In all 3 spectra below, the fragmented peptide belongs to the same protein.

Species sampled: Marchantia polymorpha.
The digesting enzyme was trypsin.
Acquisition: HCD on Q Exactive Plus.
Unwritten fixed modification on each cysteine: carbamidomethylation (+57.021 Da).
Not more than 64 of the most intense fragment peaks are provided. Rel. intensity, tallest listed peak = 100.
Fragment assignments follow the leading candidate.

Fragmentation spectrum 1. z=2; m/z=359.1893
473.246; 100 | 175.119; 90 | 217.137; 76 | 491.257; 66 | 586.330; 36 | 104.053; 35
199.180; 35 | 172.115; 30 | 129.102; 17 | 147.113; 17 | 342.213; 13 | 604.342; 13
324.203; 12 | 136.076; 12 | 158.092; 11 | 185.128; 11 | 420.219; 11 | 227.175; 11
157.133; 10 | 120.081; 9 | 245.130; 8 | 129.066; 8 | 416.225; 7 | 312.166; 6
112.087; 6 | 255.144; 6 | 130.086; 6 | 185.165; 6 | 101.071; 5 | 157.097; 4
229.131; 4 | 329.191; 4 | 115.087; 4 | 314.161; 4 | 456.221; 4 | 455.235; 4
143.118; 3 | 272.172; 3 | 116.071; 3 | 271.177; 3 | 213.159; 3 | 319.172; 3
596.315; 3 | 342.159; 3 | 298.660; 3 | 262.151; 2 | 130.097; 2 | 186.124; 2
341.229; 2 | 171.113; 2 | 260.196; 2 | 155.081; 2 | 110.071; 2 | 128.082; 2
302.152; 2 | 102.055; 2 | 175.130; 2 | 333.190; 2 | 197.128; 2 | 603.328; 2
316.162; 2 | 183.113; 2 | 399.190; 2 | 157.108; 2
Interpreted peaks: 175.119 = y_1, 272.172 = y_2, 329.191 = y_3, 416.225 = y_4, 473.246 = y_5, 586.330 = y_6, 245.130 = b_2, 302.152 = b_3, 157.108 = y_1-H2O, 158.092 = y_1-NH3, 255.144 = y_2-NH3, 312.166 = y_3-NH3, 455.235 = y_5-H2O, 456.221 = y_5-NH3, 217.137 = a_2, 143.118 = int(LG-CO), 155.081 = int(GP), 171.113 = int(LG), 104.053 = Imm-M, 112.087 = Imm-R-NH3
Peptide matches: {"MLGSGPR": 0.99}

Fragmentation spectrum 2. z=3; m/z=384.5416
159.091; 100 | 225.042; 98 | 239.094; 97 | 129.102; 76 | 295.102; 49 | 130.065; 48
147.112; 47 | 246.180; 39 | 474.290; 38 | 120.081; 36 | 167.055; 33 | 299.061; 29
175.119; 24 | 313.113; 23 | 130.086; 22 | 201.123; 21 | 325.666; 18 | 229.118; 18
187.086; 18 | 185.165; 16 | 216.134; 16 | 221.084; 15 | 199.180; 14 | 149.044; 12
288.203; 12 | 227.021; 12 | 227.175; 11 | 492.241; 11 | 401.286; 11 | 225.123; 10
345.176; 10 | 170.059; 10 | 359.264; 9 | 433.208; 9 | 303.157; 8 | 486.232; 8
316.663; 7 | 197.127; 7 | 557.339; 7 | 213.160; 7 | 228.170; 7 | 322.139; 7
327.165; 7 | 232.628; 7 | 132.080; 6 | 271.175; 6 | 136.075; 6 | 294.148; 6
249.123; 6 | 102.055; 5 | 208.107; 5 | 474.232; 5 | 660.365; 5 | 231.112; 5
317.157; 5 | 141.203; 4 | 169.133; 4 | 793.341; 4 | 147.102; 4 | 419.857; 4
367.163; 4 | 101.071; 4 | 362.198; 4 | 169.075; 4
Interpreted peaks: 147.112 = y_1, 246.180 = y_2, 359.264 = y_3, 474.290 = y_4, 660.365 = y_5, 216.134 = b_2, 345.176 = b_3, 492.241 = b_4, 793.341 = b_6, 129.102 = y_1-H2O, 130.086 = y_1-NH3, 228.170 = y_2-H2O, 327.165 = b_3-H2O, 474.232 = b_4-H2O, 102.055 = Imm-E, 120.081 = Imm-F, 159.091 = Imm-W
Peptide matches: {"SKEFWDIVK": 0.99}

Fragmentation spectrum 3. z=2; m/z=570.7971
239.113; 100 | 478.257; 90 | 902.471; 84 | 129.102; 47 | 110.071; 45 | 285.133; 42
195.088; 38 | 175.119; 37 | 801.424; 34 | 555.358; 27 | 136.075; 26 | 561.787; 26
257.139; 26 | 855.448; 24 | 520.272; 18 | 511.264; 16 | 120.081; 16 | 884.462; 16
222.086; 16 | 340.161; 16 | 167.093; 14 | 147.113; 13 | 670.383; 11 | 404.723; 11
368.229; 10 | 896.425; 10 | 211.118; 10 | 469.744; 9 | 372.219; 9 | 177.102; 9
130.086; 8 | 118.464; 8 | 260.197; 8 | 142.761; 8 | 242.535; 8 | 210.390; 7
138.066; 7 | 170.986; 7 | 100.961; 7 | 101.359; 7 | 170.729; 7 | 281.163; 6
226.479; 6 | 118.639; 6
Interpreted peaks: 175.119 = y_1, 555.358 = y_5, 670.383 = y_6, 801.424 = y_7, 902.471 = y_8, 520.272 = y_9^2+, 239.113 = b_2, 340.161 = b_3, 368.229 = y_3-NH3, 884.462 = y_8-H2O, 511.264 = y_9-H2O^2+, 211.118 = a_2, 561.787 = p-H2O^2+, 110.071 = Imm-H
Peptide matches: {"THTMDAVPLR": 0.99}

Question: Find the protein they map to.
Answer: fumarate hydratase (AXG93_1660s1030, A0A176VTA3).

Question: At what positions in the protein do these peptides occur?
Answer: SKEFWDIVK (213-221), THTMDAVPLR (225-234), MLGSGPR (335-341).

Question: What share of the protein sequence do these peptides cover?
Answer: Out of 501 residues, 26; that is 5%.